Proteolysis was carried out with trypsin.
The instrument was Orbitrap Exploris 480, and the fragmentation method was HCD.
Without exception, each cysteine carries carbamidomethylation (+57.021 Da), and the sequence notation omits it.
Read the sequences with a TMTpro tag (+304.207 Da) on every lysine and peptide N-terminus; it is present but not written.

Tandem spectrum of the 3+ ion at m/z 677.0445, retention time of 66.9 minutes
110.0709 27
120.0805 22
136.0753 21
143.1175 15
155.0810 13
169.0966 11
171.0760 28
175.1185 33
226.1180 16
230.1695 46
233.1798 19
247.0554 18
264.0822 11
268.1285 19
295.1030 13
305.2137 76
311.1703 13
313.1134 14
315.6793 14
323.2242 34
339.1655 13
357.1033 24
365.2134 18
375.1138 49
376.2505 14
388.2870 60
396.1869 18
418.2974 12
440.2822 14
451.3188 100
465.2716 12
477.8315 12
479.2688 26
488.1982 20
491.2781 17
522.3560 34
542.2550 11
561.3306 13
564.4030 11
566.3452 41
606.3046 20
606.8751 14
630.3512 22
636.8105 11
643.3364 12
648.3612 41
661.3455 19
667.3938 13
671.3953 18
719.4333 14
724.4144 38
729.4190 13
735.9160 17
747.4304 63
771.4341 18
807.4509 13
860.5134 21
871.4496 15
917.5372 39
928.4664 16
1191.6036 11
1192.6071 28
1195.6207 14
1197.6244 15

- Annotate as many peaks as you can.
  y1 at 451.3188; y2 at 566.3452; y3 at 667.3938; y4 at 724.4144; y5 at 871.4496; b1 at 376.2505; b3 at 561.3306; b4 at 648.3612; b5 at 747.4304; b6 at 860.5134; b7 at 917.5372; y5-64 at 807.4509; b4-18 at 630.3512; b5-18 at 729.4190; a5 at 719.4333; intact tag at 305.2137

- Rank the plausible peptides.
  AGQSVIGLQM[+15.9949]GTN[+0.9840]K - confident, 99%